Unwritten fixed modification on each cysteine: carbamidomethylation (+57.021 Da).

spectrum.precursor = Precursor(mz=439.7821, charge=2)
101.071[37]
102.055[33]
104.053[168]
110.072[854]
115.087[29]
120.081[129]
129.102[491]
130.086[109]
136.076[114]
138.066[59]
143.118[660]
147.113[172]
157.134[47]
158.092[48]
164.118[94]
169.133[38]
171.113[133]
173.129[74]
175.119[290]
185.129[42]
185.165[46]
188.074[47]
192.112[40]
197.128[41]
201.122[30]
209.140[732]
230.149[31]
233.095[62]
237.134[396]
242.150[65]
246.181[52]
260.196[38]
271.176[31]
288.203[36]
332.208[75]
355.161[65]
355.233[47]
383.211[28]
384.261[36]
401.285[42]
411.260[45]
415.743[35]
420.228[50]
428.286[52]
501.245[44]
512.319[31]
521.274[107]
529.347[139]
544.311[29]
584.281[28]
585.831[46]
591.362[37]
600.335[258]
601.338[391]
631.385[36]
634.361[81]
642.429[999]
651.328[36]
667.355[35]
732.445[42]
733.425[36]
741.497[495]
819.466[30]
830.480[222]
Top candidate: HVIQLLR, probability 50%; else HVLQLLR, probability 50%
Leucine and isoleucine cannot be told apart here.
Precursor neutral mass: 877.550 Da
Fragment matches (top candidate):
  175.119 y1
  288.203 y2
  401.285 y3
  529.347 y4
  642.429 y5
  741.497 y6
  237.134 b2
  591.362 b5
  158.092 y1-NH3
  271.176 y2-NH3
  384.261 y3-NH3
  512.319 y4-NH3
  332.208 b3-H2O
  209.140 a2
  242.150 int(IQ)
  355.233 int(IQL)
  101.071 immonium Q
  110.072 immonium H

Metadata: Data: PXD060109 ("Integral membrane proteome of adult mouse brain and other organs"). Source species: Mus musculus. Sample conditions: genotype: wild type; material: forebrain; extract: integral membrane fraction (carbonate-extracted); time: adult. The peptides result from digestion with trypsin.